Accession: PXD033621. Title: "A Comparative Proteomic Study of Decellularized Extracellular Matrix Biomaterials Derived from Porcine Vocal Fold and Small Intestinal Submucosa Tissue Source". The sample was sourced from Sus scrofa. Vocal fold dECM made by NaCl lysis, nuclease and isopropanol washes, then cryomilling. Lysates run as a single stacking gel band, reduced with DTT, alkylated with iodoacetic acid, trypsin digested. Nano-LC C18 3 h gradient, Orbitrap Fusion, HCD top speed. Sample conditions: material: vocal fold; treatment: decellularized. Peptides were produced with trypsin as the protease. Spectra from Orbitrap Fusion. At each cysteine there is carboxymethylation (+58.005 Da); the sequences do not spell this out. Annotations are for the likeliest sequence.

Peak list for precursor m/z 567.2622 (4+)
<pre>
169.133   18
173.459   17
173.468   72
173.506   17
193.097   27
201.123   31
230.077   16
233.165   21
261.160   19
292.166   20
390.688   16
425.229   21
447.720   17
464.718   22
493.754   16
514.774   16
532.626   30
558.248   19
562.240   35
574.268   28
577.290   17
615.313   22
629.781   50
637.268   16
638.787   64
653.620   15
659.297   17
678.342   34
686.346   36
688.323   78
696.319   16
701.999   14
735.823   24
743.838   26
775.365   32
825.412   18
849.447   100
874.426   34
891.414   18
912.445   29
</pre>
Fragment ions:
mz,ion
849.447,y7
688.323,y11++
638.787,y10++
629.781,y10-H2O++
574.268,y9++
743.838,y12-NH3++
425.229,y7++
292.166,b2
891.414,b7
493.754,y8++
ID: YKPVCNQVECHPYLNQSK
Posterior probability: 0.90
Error: +0.1 ppm
Bonds covered: 6 of 17
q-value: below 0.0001
Residues the ladder does not order: Y1-K2, P3-Q7, P12-K18